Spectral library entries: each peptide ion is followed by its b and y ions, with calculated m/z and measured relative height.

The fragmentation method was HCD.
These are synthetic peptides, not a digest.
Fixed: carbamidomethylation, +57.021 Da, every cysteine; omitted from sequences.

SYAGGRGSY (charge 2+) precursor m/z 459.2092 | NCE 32
182.081[2.6] <y1>
251.103[18.2] <b2>
269.113[0.5] <y2>
298.643[0.1] <y6(2+)>
322.140[1.4] <b3>
325.156[1.7] <b7(2+)>
326.135[0.2] <y3>
334.162[0.5] <y7(2+)>
368.672[0.2] <b8(2+)>
415.693[0.4] <y8(2+)>
482.236[0.4] <y4>
539.257[4.0] <y5>
592.284[0.3] <b6>
596.279[38.6] <y6>
649.305[2.6] <b7>
667.316[100.0] <y7>
736.337[0.7] <b8>
830.379[1.3] <y8>

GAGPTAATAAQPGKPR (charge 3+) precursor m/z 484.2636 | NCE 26
129.066[52.2] <b2>
186.087[30.6] <b3>
272.172[21.7] <y2>
277.674[40.5] <y5(2+)>
498.783[81.5] <y10(2+)>
534.301[77.7] <y11(2+)>
554.341[84.1] <y5>
584.825[80.5] <y12(2+)>
633.352[43.1] <y13(2+)>
661.862[100.0] <y14(2+)>

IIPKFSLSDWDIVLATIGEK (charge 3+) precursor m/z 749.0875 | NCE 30
147.113[11.9] <y1>
227.175[46.9] <b2>
333.177[20.8] <y3>
446.261[18.3] <y4>
547.309[38.5] <y5>
618.346[64.8] <y6>
651.840[14.0] <b11(2+)>
708.382[6.8] <b12(2+)>
731.430[100.0] <y7>
830.498[90.6] <y8>
943.582[22.3] <y9>
961.517[15.4] <y17(2+)>
1001.567[17.9] <b9>
1010.044[28.6] <y18(2+)>
1058.609[19.5] <y10>
1302.673[39.6] <b11>
1415.757[7.1] <b12>

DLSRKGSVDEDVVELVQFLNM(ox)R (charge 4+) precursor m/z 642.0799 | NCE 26
175.119[1.8] <y1>
229.118[2.9] <b2>
275.144[3.4] <y4(2+)>
316.150[0.5] <b3>
322.154[3.1] <y2>
348.679[7.4] <y5(2+)>
412.708[14.2] <y6(2+)>
436.197[24.9] <y3>
462.242[5.6] <y7(2+)>
467.572[4.1] <b13(3+)>
472.251[1.1] <b4>
479.751[0.8] <b9(2+)>
510.586[10.3] <b14(3+)>
518.784[1.6] <y8(2+)>
548.281[9.8] <b15(3+)>
549.281[30.2] <y4>
581.304[10.7] <b16(3+)>
601.786[3.9] <b11(2+)>
623.990[1.7] <b17(3+)>
651.320[18.3] <b12(2+)>
673.013[4.1] <b18(3+)>
696.350[45.7] <y5>
700.854[20.8] <b13(2+)>
710.707[0.5] <b19(3+)>
744.400[0.6] <b7>
765.376[100.0] <b14(2+)>
797.734[0.8] <b21(3+)>
821.918[88.1] <b15(2+)>
824.408[48.9] <y6>
843.468[1.0] <b8>
871.452[24.2] <b16(2+)>
923.477[5.2] <y7>
935.481[18.5] <b17(2+)>
958.495[0.8] <b9>
1009.015[4.7] <b18(2+)>
1036.561[0.9] <y8>

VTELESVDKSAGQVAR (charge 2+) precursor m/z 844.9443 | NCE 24
175.119[28.2] <y1>
201.123[10.9] <b2>
246.156[14.3] <y2>
330.166[22.0] <b3>
345.224[11.1] <y3>
443.250[24.0] <b4>
530.305[27.0] <y5>
559.302[28.0] <y11(2+)>
572.293[30.0] <b5>
601.342[26.2] <y6>
623.823[24.5] <y12(2+)>
659.325[18.0] <b6>
680.365[78.4] <y13(2+)>
688.374[78.2] <y7>
744.886[63.9] <y14(2+)>
758.393[12.6] <b7>
795.410[43.7] <y15(2+)>
816.469[85.3] <y8>
873.420[31.1] <b8>
931.496[100.0] <y9>
1001.515[11.4] <b9>
1030.564[35.7] <y10>
1088.547[9.5] <b10>
1117.596[84.7] <y11>
1159.584[10.9] <b11>
1246.639[58.6] <y12>
1359.723[7.7] <y13>
1514.770[11.9] <b15>

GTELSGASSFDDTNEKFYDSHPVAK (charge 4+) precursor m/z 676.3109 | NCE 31
147.113[15.5] <y1>
159.076[44.1] <b2>
218.150[22.3] <y2>
276.169[2.5] <y5(2+)>
288.119[58.5] <b3>
317.218[3.9] <y3>
319.685[13.8] <y6(2+)>
377.198[1.7] <y7(2+)>
401.203[10.7] <b4>
414.271[100.0] <y4>
458.730[3.3] <y8(2+)>
488.235[10.8] <b5>
512.588[2.4] <y13(3+)>
532.264[2.3] <y9(2+)>
545.257[2.3] <b6>
550.930[2.5] <y14(3+)>
551.330[3.5] <y5>
589.272[3.8] <y15(3+)>
596.311[7.0] <y10(2+)>
616.294[2.7] <b7>
660.833[4.2] <y11(2+)>
667.306[16.2] <y17(3+)>
696.317[8.6] <y18(3+)>
703.326[2.4] <b8>
717.854[9.8] <y12(2+)>
739.003[1.9] <y20(3+)>
753.389[19.3] <y7>
768.013[2.4] <y21(3+)>
768.378[29.0] <y13(2+)>
825.892[30.5] <y14(2+)>
883.405[68.7] <y15(2+)>
916.452[27.3] <y8>
937.426[2.0] <b10>
956.939[61.0] <y16(2+)>
1000.455[55.2] <y17(2+)>
1043.971[52.8] <y18(2+)>
1063.521[24.4] <y9>
1079.490[8.3] <y19(2+)>
1108.000[11.5] <y20(2+)>
1151.517[10.8] <y21(2+)>
1191.616[9.3] <y10>
1320.658[2.8] <y11>

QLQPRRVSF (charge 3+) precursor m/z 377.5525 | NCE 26
166.086[6.5] <y1>
242.150[3.5] <b2>
253.118[1.7] <y2>
332.698[1.4] <y5(2+)>
381.224[100.0] <y6(2+)>
445.254[40.3] <y7(2+)>
483.286[1.1] <b8(2+)>
501.796[19.7] <y8(2+)>

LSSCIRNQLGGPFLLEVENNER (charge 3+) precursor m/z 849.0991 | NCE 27
175.119[10.6] <y1>
201.123[13.6] <b2>
480.240[10.0] <b8(2+)>
501.746[7.0] <y8(2+)>
532.247[21.3] <y4>
593.803[12.4] <b11(2+)>
661.290[46.7] <y5>
680.349[22.2] <y11(2+)>
715.864[51.3] <b13(2+)>
717.371[9.4] <b6>
737.370[8.0] <y13(2+)>
760.358[56.1] <y6>
772.406[37.8] <b14(2+)>
828.948[13.0] <b15(2+)>
889.401[100.0] <y7>
943.004[8.9] <b17(2+)>
959.473[17.4] <b8>
993.014[12.4] <y17(2+)>
1002.485[96.1] <y8>
1072.557[24.9] <b9>
1115.569[26.7] <y9>
1129.571[21.4] <y19(2+)>
1129.578[21.4] <b10>
1173.087[17.8] <y20(2+)>
1186.600[30.6] <b11>
1216.603[12.8] <y21(2+)>
1473.733[14.4] <y13>

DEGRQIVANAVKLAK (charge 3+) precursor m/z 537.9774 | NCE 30
147.113[35.9] <y1>
218.150[14.1] <y2>
245.077[23.9] <b2>
279.702[4.3] <y5(2+)>
293.633[29.1] <b5(2+)>
302.098[1.1] <b3>
315.221[10.7] <y6(2+)>
331.234[21.6] <y3>
350.175[50.6] <b6(2+)>
372.242[24.8] <y7(2+)>
399.709[27.1] <b7(2+)>
407.761[39.2] <y8(2+)>
435.227[12.6] <b8(2+)>
457.295[10.6] <y9(2+)>
458.199[4.8] <b4>
459.329[29.9] <y4>
492.249[11.8] <b9(2+)>
527.767[18.9] <b10(2+)>
558.397[38.4] <y5>
577.302[1.0] <b11(2+)>
586.258[55.8] <b5>
629.434[34.2] <y6>
684.428[26.6] <y13(2+)>
697.891[7.9] <b13(2+)>
699.342[100.0] <b6>
733.410[7.8] <b14(2+)>
743.477[52.7] <y7>
748.949[1.7] <y14(2+)>
798.410[34.8] <b7>
814.515[74.5] <y8>
869.448[21.9] <b8>
913.583[12.5] <y9>
983.490[6.0] <b9>
1054.528[4.4] <b10>
1153.596[5.3] <b11>